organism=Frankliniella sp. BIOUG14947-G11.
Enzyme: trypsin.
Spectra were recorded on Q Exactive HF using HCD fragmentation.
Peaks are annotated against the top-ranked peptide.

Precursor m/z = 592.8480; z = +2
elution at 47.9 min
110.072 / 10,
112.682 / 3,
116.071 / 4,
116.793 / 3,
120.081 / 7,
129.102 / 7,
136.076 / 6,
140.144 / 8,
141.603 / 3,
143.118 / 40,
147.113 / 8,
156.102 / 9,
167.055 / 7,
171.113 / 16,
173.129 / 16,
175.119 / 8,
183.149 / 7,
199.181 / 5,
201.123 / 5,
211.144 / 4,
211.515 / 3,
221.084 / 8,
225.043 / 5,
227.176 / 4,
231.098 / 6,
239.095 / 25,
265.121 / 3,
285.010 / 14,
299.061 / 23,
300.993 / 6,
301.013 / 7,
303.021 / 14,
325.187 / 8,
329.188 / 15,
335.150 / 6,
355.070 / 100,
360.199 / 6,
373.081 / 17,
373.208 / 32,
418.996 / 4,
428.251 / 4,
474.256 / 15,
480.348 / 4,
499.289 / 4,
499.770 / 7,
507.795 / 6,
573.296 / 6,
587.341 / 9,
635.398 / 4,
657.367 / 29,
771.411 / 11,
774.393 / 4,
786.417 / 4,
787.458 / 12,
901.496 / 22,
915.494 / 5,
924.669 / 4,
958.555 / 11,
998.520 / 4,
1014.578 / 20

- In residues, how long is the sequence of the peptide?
  10 residues in total.

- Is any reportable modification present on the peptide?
  Yes, it carries lactylation on K5.

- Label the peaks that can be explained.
  147.113: y1 +K | 373.208: y3 +PE | 474.256: y4 +T | 587.341: y5 +L | 787.458: y6 +K(+72.02) | 901.496: y7 +N | 1014.578: y8 +L | 507.795: y8(2+) | 171.113: b2 +GI | 129.102: y1-18 | 143.118: a2 | 428.251: int LNK(+72.02)

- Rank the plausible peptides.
    GILNK(+72.02)LTPEK - fairly confident

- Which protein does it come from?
  Eukaryotic translation initiation factor 4 gamma 3 isoform X1 (LOC113207896, A0A6J1SI90, Frankliniella occidentalis), residues 1145 to 1154 (shared; other genes: 2).

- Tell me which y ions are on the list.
  y1, y3, y4, y5, y6, y7 and y8.

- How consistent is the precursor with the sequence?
  Calculated m/z 592.8479 implies an error of +0.2 ppm.

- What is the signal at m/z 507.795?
  Assignment for m/z 507.795: y8(2+), i.e. the last 8 residues (LNKLTPEK), charge 2+.